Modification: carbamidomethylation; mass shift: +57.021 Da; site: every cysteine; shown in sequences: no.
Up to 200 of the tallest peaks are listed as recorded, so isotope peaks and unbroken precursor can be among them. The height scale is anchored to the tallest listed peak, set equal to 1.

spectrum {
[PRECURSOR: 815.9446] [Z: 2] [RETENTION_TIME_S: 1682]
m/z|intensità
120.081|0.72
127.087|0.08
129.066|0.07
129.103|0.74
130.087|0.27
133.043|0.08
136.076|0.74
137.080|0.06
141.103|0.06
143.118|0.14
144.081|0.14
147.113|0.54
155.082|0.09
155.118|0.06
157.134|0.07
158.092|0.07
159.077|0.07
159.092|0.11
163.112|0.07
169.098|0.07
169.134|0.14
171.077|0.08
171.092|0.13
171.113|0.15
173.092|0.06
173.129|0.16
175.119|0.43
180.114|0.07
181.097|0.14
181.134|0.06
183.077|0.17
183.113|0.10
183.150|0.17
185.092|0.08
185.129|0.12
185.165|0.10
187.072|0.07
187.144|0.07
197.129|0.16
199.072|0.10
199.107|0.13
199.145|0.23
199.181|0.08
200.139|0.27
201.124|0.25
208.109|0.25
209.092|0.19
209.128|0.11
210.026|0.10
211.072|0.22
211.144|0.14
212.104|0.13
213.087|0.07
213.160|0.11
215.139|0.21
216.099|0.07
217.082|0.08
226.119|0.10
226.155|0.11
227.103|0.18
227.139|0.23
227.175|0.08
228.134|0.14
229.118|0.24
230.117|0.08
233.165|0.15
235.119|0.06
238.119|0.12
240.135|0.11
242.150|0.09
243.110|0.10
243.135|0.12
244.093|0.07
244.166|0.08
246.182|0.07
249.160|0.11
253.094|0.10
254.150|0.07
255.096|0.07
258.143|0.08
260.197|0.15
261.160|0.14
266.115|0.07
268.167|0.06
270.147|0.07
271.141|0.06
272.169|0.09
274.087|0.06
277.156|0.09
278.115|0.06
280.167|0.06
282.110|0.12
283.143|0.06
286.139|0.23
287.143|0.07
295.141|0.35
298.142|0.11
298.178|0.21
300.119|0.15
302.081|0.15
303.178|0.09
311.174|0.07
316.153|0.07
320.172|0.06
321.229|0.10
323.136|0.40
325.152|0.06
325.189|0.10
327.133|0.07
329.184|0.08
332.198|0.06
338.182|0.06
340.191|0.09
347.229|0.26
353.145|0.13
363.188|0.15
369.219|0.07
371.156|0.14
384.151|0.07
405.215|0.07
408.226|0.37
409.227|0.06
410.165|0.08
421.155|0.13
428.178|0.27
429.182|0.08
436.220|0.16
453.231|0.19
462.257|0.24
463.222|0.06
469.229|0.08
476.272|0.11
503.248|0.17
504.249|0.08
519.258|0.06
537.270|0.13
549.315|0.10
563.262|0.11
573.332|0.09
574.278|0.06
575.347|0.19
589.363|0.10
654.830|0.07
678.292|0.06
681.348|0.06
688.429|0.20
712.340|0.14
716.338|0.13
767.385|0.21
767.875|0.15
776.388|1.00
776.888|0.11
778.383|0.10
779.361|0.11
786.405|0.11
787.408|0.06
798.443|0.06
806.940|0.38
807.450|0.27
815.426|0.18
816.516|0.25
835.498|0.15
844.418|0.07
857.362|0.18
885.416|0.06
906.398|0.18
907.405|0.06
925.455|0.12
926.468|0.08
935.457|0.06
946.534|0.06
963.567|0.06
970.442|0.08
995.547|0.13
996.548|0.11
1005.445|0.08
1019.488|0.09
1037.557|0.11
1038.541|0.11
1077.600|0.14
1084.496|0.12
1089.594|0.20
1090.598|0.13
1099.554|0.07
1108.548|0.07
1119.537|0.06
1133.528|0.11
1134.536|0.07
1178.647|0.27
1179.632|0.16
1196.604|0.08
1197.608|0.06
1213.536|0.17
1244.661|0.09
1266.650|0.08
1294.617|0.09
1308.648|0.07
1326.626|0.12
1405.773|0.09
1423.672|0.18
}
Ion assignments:
ion	m/z
y1-H2O	129.103
F immonium	120.081
y1	147.113
b4-NH3	323.136
parent-H2O++	806.940
y1-NH3	130.087
y10	1178.647
y3	347.229
b2-H2O	208.109
y4	462.257
y6	688.429
y5	575.347
b2-NH3	209.092
b5-NH3	436.220
y7	835.498
y2	260.197
int(GGI)	228.134
y9	1077.600
b6-NH3	537.270
int(PGG)	212.104
b9-H2O	925.455
int(LDS-H2O)	298.142
b10-H2O	1038.541
b8-NH3	779.361
b2	226.119
int(PGGI)	325.189
b8-H2O	778.383
y13	1405.773
b12-H2O	1266.650
int(ITN)	329.184
b3-NH3	266.115
int(ITN-H2O)	311.174
int(LDS)	316.153
y8-NH3	946.534
y8	963.567
b3	283.143
Candidates, best first:
1. QPGGITNQFLLDSLK, 0.99
PTMs: none | Chemical formula: C73H119N19O23 | Precursor mass error: +1.2 ppm | Backbone bonds with an ion: 12 of 14 | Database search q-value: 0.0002 | From protein: GDP-fucose protein O-fucosyltransferase 4 (FUT11, Q495W5) | Residues: 355-369

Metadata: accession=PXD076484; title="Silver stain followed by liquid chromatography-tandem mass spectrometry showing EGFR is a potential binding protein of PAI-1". The biological material was derived from Homo sapiens. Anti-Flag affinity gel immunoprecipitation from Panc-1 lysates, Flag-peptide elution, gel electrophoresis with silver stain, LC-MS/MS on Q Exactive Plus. Proteolysis was carried out with trypsin. Instrument: Q Exactive Plus (fragmentation by HCD).